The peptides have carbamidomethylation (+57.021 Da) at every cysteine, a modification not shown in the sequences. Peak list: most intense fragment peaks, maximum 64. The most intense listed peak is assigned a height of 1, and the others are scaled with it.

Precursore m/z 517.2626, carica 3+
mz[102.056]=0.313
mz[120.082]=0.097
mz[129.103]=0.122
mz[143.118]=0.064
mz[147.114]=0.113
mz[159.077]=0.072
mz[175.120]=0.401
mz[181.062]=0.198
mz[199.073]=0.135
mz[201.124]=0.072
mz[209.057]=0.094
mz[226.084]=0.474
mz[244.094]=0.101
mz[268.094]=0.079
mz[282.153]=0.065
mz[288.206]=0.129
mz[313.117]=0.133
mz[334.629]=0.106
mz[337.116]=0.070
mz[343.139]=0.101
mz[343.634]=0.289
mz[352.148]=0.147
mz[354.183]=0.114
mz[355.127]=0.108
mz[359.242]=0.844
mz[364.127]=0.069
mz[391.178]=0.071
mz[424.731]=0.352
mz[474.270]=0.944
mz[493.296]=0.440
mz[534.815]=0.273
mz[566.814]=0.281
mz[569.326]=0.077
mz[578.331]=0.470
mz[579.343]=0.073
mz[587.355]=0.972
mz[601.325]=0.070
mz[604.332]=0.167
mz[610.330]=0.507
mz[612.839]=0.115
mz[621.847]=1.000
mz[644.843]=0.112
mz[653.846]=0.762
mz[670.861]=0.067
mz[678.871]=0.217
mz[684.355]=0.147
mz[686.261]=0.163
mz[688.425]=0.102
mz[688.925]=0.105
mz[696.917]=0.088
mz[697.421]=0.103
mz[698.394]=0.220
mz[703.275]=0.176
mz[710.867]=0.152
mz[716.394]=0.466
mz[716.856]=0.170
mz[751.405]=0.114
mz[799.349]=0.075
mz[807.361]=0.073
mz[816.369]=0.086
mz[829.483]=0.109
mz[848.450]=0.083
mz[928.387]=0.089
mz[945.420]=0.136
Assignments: y1 = 175.120, y2 = 288.206, y3 = 359.242, y4 = 474.270, y5 = 587.355, y6 = 716.394, y7 = 829.483, y8++ = 493.296, y9++ = 566.814, y10++ = 610.330, y11++ = 653.846, y12++ = 710.867, b2 = 244.094, y6-H2O = 698.394, y9-CH4SO++ = 534.815, y10-CH4SO++ = 578.331, y10-H2O++ = 601.325, y11-CH4SO++ = 621.847, y11-H2O++ = 644.843, y12-CH4SO++ = 678.871, b2-H2O = 226.084, b3-H2O = 313.117, b6-H2O++ = 352.148, b7-H2O = 816.369, b8-H2O = 945.420, a1 = 102.056, internal SM(ox)R = 391.178
Top candidate: ENSSM(ox)RLELDALR
Conf.: 99%
Mods: oxidation on M5; Formula: C62H108N20O24S; Calculated mass: 1548.7566 Da; Precursor error: +6.0 ppm; Explained intensity: 70%; Bonds covered: 12 of 12

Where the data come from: Instrument: Orbitrap Fusion ETD (fragmentation by HCD). Material: synthetic peptides.